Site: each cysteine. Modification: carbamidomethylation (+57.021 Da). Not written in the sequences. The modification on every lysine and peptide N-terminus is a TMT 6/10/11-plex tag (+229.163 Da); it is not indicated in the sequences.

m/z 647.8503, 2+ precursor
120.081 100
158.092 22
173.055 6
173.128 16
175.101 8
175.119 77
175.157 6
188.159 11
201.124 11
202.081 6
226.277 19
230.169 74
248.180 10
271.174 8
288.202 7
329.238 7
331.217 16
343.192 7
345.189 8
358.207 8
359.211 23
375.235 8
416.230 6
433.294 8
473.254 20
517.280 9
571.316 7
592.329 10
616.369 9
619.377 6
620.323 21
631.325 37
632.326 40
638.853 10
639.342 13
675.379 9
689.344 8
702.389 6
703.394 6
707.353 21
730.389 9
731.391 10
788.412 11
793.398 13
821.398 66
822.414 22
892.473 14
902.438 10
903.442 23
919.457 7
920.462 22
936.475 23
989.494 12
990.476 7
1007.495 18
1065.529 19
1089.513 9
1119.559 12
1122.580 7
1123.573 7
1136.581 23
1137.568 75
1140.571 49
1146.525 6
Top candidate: ENFSNVSLR (very high)
Modified residues: only the fixed ones
Formula: C53[13C]4H92N15[15N]O18
Calculated monoisotopic mass: 1293.6880 Da
Precursor error: -1.5 ppm
Bonds covered: 8 of 8
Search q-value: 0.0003
Protein match: Supervillin (SVIL, O95425)
Location: 1416-1424
Protein's organism: Homo sapiens
Neutral mass: 1293.686 Da
Residues the ladder does not order: none
Interpreted peaks:
175.119 → y1
288.202 → y2
375.235 → y3
675.379 → y6
936.475 → y8
359.211 → b1
473.254 → b2
620.323 → b3
707.353 → b4
821.398 → b5
920.462 → b6
1007.495 → b7
158.092 → y1-NH3
271.174 → y2-NH3
358.207 → y3-NH3
571.316 → y5-NH3
919.457 → y8-NH3
689.344 → b4-H2O
903.442 → b6-NH3
989.494 → b7-H2O
990.476 → b7-NH3
331.217 → a1
592.329 → a3
793.398 → a5
892.473 → a6
639.342 → p-NH3^2
173.128 → internal SL-CO
201.124 → internal SL
202.081 → internal SN
120.081 → imm F
230.169 → cleaved tag

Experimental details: The sample material stems from Homo sapiens. Sample conditions: strain: SaOS-2; material: osteosarcoma cells; tmt mix: MST4 overexpression and empty vector control, three replicates each. The protease used was trypsin. The spectra come from Orbitrap Fusion, and fragmentation was by HCD.